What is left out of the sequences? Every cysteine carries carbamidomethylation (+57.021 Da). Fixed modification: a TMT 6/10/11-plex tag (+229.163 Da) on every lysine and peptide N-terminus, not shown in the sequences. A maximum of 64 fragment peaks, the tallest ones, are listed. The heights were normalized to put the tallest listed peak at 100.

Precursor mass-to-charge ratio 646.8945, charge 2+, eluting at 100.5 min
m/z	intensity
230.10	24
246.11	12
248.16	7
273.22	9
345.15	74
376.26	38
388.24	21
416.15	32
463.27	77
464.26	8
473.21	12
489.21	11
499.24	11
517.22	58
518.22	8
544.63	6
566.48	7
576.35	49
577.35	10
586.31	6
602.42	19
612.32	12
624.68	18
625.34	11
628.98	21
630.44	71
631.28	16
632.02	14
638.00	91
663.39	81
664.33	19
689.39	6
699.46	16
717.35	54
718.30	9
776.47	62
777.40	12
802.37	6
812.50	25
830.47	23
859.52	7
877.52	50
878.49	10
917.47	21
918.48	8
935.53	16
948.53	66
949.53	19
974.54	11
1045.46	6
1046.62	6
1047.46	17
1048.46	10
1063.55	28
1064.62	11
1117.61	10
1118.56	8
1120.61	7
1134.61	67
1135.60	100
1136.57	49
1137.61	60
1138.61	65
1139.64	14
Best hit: DATLSLSK (99%)
Theoretical neutral mass: 1291.7753 Da | Precursor error: -0.7 ppm | Share of listed intensity explained: 61% | Protein: Mucin-4 (Muc4, Q8JZM8) | Neutral mass: 1291.774 Da
Assignments: b1 at 345.15, y1 at 376.26, a2 at 388.24, b2 at 416.15, y2 at 463.27, y2 iso1 at 464.26, a3 at 489.21, b3-H2O at 499.24, b3 at 517.22, b3 iso1 at 518.22, y3 at 576.35, y3 iso1 at 577.35, b4-H2O at 612.32, b4 at 630.44, b4 iso1 at 631.28, parent-H2O^2 at 638.00, y4 at 663.39, y4 iso1 at 664.33, a5 at 689.39, b5 at 717.35, b5 iso1 at 718.30, y5 at 776.47, y5 iso1 at 777.40, a6 at 802.37, b6-H2O at 812.50, b6 at 830.47, y6-H2O at 859.52, y6 at 877.52, y6 iso1 at 878.49, b7 at 917.47, b7 iso1 at 918.48, y7 at 948.53, y7 iso1 at 949.53

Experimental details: Material from Mus musculus was analysed. Protease for the digest: trypsin. For these measurements the instrument was Orbitrap Fusion Lumos and fragmentation was done by CID. Low-resolution MS/MS; allow 0.5 m/z on fragment masses.